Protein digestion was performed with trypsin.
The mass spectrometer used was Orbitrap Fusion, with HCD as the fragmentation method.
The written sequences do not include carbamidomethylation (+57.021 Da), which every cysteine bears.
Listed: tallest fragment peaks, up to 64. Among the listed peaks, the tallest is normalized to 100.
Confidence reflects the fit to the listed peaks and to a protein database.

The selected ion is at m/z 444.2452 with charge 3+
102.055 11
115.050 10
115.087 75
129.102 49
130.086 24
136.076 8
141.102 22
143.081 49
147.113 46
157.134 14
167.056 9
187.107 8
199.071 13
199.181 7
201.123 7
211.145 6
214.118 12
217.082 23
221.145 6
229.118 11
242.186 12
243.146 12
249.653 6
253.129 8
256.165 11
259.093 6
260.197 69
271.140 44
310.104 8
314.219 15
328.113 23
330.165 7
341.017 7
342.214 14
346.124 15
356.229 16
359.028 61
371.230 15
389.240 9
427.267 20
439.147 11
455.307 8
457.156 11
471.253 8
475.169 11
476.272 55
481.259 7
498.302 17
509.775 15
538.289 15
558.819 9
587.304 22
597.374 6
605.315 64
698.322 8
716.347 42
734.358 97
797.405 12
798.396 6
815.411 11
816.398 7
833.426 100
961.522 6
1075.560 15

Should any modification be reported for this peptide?
Yes, modified as follows: a diglycine remnant of ubiquitin on K4.

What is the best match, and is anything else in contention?
AALK[+114.0429]VEESELK
ID confidence: almost certain
Could also be: nothing close

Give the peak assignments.
| m/z | ion |
|---|---|
| 102.055 | immonium E |
| 115.087 | a2 |
| 129.102 | y1-H2O |
| 130.086 | y1-NH3 |
| 143.081 | b2 |
| 147.113 | y1 |
| 199.071 | int ES-H2O |
| 201.123 | int VE-CO |
| 217.082 | int ES |
| 229.118 | int VE |
| 242.186 | y2-H2O |
| 249.653 | b4^2 |
| 256.165 | b3 |
| 259.093 | int EE |
| 260.197 | y2 |
| 314.219 | int K[+114.0429]V-CO |
| 328.113 | int EES-H2O |
| 330.165 | int SEL |
| 342.214 | int K[+114.0429]V |
| 346.124 | int EES |
| 356.229 | int LK[+114.0429] |
| 371.230 | y3-H2O |
| 389.240 | y3 |
| 427.267 | int ALK[+114.0429] |
| 471.253 | int K[+114.0429]VE |
| 475.169 | int EESE |
| 476.272 | y4 |
| 498.302 | b4 |
| 538.289 | y8^2 |
| 587.304 | y5-H2O |
| 597.374 | b5 |
| 605.315 | y5 |
| 716.347 | y6-H2O |
| 734.358 | y6 |
| 815.411 | y7-H2O |
| 816.398 | y7-NH3 |
| 833.426 | y7 |
| 1075.560 | y8 |

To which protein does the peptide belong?
Ferroportin (Slc40a1, Q9JHI9), residues 237 to 247.

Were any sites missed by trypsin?
None.

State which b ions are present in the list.
b2, b3, b4 and b5.

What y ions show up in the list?
y1, y2, y3, y4, y5, y6, y7 and y8.